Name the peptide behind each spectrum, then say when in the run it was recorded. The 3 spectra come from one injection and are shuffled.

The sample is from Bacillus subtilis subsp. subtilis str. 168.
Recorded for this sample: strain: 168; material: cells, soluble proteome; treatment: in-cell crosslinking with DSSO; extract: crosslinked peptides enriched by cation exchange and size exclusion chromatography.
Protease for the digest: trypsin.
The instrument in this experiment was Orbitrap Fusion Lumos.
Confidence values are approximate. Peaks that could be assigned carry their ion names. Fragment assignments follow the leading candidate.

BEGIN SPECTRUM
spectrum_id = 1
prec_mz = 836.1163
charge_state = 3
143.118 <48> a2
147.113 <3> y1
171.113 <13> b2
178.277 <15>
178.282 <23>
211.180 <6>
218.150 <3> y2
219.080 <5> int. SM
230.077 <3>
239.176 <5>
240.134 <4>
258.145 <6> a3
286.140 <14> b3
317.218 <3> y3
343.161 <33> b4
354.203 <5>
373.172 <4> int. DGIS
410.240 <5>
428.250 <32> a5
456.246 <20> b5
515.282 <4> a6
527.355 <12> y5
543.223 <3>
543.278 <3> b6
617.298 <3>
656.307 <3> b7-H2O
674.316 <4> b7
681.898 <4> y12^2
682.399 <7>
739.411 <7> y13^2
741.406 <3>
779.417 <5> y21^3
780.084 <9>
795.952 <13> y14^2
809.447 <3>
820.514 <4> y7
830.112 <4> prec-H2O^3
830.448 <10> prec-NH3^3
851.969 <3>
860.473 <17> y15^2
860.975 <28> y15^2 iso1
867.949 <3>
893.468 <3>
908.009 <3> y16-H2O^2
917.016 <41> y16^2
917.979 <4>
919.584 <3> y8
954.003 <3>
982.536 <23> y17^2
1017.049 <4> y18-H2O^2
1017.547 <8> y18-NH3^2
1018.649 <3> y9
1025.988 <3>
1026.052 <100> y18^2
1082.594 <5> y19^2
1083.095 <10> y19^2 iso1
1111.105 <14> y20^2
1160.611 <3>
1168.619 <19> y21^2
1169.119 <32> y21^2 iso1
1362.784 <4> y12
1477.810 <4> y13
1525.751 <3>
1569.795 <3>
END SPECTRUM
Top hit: GIDGISMIELDQTDVVRHPLVAK (high)
Recorded at 54.8 min

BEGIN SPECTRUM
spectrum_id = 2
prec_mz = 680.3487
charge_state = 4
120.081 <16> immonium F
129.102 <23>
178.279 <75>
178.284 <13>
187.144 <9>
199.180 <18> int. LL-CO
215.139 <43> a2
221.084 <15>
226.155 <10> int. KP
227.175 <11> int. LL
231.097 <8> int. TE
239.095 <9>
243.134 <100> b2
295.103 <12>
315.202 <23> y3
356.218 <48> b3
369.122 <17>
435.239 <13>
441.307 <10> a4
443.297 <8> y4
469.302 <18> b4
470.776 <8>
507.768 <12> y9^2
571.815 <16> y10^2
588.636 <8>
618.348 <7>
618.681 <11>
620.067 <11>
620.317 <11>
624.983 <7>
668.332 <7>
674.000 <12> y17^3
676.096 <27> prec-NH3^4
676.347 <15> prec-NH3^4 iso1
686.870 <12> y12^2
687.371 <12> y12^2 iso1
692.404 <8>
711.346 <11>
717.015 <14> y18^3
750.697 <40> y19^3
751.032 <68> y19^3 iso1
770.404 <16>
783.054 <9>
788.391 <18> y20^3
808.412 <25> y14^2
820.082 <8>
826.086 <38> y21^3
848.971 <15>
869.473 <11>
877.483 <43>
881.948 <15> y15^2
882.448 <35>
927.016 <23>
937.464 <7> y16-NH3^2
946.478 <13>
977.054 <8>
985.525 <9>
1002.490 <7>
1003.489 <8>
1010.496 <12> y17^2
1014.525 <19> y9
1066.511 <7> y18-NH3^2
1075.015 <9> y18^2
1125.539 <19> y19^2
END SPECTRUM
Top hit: LELLTEEQFNEMVKPEDMVKPKA (high)
Recorded at 57.3 min

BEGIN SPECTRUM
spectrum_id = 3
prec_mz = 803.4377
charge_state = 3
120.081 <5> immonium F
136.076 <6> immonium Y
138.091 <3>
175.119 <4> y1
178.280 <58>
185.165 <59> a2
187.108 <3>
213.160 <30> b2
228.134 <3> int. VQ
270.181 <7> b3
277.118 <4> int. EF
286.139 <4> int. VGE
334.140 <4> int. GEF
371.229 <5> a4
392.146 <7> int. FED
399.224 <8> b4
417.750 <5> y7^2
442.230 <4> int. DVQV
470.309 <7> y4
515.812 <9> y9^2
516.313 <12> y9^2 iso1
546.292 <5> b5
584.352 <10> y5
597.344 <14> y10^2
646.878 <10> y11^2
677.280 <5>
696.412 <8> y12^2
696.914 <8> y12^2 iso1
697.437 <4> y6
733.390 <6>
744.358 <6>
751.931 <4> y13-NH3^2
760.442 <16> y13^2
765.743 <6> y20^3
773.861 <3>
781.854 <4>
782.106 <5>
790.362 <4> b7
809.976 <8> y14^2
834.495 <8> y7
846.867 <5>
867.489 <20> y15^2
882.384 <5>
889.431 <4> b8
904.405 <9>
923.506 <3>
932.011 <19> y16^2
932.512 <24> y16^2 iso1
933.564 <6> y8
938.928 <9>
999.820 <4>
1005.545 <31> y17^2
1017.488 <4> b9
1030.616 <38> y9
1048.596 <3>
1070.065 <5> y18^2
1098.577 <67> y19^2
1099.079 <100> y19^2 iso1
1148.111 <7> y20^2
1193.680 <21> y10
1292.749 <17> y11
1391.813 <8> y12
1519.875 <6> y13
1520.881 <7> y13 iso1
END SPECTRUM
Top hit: IVGEFEDVQVVYPVHLNPVVR (high)
Recorded at 62.6 min